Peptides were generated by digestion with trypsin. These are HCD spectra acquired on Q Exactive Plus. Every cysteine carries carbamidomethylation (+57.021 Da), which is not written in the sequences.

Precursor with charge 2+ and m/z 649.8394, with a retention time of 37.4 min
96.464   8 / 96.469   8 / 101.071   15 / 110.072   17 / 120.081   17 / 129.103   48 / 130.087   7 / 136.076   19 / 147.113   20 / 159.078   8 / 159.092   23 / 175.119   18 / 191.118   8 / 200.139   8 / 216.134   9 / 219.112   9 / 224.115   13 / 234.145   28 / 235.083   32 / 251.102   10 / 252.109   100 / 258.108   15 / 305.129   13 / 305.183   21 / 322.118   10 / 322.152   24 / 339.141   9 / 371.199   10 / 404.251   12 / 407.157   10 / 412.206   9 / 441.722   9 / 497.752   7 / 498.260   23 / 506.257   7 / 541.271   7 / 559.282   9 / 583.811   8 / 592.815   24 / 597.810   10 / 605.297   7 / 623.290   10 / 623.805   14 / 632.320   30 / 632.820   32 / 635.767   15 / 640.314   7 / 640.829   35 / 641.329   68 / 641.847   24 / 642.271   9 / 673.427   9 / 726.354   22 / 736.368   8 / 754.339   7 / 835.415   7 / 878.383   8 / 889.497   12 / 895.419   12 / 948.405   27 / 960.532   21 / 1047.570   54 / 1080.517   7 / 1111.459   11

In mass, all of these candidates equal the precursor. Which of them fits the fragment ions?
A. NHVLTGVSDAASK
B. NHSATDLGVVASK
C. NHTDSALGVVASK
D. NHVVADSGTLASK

B, sequence NHSATDLGVVASK.

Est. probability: 0.99
Annotation: immonium H at 110.072, y_1-H2O at 129.103, y_1-NH3 at 130.087, y_1 at 147.113, int(SA) at 159.078, y_2-H2O at 216.134, a_2 at 224.115, y_2 at 234.145, b_2-NH3 at 235.083, b_2 at 252.109, y_3 at 305.183, b_3-NH3 at 322.118, b_3 at 339.141, y_4 at 404.251, b_10++ at 497.752, y_12-H2O++ at 583.811, y_12++ at 592.815, precursor-H2O++ at 640.829, precursor-NH3++ at 641.329, y_7 at 673.427, y_9 at 889.497, b_9 at 895.419, y_10 at 960.532, y_11 at 1047.570